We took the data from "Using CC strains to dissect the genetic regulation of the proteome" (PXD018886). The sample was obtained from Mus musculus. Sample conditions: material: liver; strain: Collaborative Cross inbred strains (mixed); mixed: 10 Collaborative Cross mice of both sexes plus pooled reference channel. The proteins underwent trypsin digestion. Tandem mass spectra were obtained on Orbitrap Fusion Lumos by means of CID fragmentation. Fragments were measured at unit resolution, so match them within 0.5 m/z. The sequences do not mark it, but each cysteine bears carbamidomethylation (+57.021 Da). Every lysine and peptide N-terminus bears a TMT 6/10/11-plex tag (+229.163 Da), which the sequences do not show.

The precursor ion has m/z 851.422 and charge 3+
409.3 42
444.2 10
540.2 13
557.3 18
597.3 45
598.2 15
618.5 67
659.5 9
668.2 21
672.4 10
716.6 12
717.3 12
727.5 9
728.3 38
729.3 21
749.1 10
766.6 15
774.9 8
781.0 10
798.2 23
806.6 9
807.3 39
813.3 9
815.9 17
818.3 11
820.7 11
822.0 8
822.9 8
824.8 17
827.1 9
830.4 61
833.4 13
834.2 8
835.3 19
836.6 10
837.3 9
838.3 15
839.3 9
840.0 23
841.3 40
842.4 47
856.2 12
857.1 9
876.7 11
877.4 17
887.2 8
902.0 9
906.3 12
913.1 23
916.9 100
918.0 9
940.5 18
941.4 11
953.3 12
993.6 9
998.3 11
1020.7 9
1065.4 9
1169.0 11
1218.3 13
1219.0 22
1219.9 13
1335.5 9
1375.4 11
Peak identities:
| m/z | ion |
|---|---|
| 409.3 | y3 +PHR |
| 540.2 | y4 +M |
| 597.3 | y5 +G |
| 728.3 | y6 +M |
| 841.3 | y7 +I |
| 940.5 | y8 +V |
| 659.5 | y11^2 +VDY |
| 444.2 | b2 +TI |
| 557.3 | b3 +I |
| 672.4 | b4 +D |
| 993.6 | b7 +M(ox)SS |
| 618.5 | b10^2 +ANG |
| 668.2 | b11^2 +V |
| 807.3 | b13^2 +DY |
| 913.1 | b15^2 +VI |
| 998.3 | y18^2 or b17-18^2 |
| 598.2 | y5 M+1 |
| 729.3 | y6 M+1 |
| 941.4 | y8 M+1 |
Matches:
#1 TIIDM(ox)SSANGVDYVIMGMPHR (almost certain)
Backbone bonds with an ion: 12 of 20 | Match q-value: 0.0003 | Order not shown by the fragments: T1-I2, M5-S7, A8-G10, D12-Y13, P19-R21